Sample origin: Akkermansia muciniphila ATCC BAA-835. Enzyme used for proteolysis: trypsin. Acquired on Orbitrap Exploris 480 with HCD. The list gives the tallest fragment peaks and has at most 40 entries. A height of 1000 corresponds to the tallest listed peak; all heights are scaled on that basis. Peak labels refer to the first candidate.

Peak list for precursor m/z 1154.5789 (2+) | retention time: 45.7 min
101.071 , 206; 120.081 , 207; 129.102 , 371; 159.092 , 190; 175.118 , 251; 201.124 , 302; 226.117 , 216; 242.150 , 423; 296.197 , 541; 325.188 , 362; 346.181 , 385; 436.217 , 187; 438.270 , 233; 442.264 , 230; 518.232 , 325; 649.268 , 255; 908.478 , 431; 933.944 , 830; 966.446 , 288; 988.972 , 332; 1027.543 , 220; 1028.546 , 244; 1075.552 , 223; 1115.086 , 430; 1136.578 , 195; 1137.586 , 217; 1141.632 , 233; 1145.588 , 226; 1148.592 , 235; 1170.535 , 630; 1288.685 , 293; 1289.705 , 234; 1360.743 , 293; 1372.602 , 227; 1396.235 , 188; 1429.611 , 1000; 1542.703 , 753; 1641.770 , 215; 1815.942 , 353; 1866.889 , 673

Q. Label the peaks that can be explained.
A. 175.118 [y1], 346.181 [y3], 518.232 [y5], 649.268 [y6], 966.446 [y9], 1170.535 [y11], 1372.602 [y13], 1429.611 [y14], 1542.703 [y15], 1641.770 [y16], 1866.889 [y19], 933.944 [y19++], 201.124 [b2], 442.264 [b4], 988.972 [y20-H2O++], 296.197 [b3-H2O], 1145.588 [precursor-H2O++], 226.117 [int. QP], 242.150 [int. IQ], 325.188 [int. PGAV], 438.270 [int. PGAVI], 101.071 [imm. Q], 120.081 [imm. F]

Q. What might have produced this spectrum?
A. VTIQPGAVIGSDGFGFLMGDNGR
Reliability: 0.99

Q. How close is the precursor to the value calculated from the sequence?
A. The expected m/z is 1154.5732, making the error +5.0 ppm.

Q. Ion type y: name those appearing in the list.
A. y1, y3, y5, y6, y9, y11, y13, y14, y15, y16 and y19.

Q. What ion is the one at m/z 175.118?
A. m/z 175.118 is labelled y1, which refers to the last residue (R), charge 1+.